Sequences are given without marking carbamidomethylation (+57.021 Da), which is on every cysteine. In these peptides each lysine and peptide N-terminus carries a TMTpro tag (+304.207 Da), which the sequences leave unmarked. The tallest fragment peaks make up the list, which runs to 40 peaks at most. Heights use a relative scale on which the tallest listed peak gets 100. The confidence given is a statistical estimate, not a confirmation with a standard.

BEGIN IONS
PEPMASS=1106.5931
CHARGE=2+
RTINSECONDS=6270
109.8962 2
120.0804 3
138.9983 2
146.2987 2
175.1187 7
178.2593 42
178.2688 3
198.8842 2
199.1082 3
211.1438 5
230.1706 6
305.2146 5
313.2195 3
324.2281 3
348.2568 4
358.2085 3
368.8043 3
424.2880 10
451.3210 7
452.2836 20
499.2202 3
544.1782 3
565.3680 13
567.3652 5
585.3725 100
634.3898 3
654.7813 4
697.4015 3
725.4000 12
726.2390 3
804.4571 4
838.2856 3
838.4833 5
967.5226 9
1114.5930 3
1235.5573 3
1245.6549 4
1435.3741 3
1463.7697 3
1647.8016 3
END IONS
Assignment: FLCLEFGQVNDPLISR
Probability correct: 99%
PTMs: only the fixed ones
Monoisotopic mass: 2211.1683 Da
Precursor error: +1.5 ppm
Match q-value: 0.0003
Protein's organism: Mus musculus
Precursor neutral mass: 2211.172 Da
Residues the ladder does not order: G7-D11, P12-S15
Identified fragments: 585.3725 is y(5)+ | 452.2836 is b(1)+ | 565.3680 is b(2)+ | 725.4000 is b(3)+ | 424.2880 is a(1)+ | 967.5226 is b(5)+ | 175.1187 is y(1)+ | 211.1438 is internal-PL | 305.2146 is tag ion | 567.3652 is y(5)-H2O+ | 838.4833 is b(4)+ | 1245.6549 is y(11)+ | 1114.5930 is b(6)+ | 697.4015 is a(3)+ | 1647.8016 is y(14)+ | 324.2281 is internal-PLI | 358.2085 is y(3)-NH3+ | 120.0804 is immonium F

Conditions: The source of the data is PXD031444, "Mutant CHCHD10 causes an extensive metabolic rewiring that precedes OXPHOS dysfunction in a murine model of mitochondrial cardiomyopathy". The biological material was derived from Mus musculus. Proteolysis was carried out with trypsin. Instrument: Orbitrap Fusion Lumos, HCD.